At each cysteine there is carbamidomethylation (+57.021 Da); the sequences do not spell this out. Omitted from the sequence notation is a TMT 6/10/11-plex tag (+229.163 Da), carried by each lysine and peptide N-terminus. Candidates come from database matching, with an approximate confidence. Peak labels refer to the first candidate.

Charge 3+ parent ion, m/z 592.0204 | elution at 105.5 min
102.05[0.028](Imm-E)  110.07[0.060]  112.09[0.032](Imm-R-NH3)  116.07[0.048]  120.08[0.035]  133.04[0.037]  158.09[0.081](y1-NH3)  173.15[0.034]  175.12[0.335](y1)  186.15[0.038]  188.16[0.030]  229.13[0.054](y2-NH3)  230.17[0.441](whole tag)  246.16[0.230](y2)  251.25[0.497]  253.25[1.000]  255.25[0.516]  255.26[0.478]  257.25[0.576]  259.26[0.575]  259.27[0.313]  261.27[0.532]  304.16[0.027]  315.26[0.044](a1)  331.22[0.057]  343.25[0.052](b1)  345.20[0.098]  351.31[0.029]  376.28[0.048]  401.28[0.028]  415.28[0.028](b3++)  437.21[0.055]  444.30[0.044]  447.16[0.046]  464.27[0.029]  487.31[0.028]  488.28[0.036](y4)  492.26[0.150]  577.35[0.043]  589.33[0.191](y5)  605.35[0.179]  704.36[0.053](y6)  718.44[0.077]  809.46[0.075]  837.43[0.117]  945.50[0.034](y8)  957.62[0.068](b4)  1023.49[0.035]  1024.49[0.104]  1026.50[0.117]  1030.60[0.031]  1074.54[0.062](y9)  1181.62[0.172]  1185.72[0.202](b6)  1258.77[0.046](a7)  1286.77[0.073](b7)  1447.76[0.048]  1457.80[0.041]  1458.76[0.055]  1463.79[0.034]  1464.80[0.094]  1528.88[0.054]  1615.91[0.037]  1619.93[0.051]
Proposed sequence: LKEQLDTLEAR - 0.99
Modified residues: only the fixed ones
Formula: C72[13C]8H138N18[15N]2O24
Bonds covered: 9 of 10
Protein's organism: Mytilus galloprovincialis
Order not fixed by the main ion series: L8-E9

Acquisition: Sample source (organism): Mytilus galloprovincialis. Recorded for this sample: material: oocytes; multiplexed conditions: seawater control, DMSO 1.5 M, ethylene glycol 1.5 M, each cryoprotectant with flash freezing or monitored slow freezing; fraction: 4. The sample was digested using trypsin. The experiment used LTQ Orbitrap Elite as its mass spectrometer.